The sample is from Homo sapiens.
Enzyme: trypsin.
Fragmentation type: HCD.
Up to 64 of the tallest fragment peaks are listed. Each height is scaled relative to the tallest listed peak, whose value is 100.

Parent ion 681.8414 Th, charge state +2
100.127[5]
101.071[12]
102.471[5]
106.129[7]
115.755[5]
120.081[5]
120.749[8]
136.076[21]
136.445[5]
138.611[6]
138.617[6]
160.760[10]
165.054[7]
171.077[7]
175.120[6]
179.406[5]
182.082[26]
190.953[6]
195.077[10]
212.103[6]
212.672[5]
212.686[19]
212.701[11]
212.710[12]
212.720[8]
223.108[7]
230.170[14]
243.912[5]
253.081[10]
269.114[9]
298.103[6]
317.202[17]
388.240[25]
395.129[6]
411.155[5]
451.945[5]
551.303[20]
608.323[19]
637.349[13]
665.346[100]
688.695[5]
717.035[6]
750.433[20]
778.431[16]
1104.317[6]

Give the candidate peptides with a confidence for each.
- [+229.1629]-SAYGGLQTSSY	high

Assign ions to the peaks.
Q immonium = 101.071, Y immonium = 136.076, y1 = 182.082, tag ion = 230.170, y2 = 269.114, b1 = 317.202, b2 = 388.240, b3 = 551.303, b4 = 608.323, a5 = 637.349, b5 = 665.346, a6 = 750.433, b6 = 778.431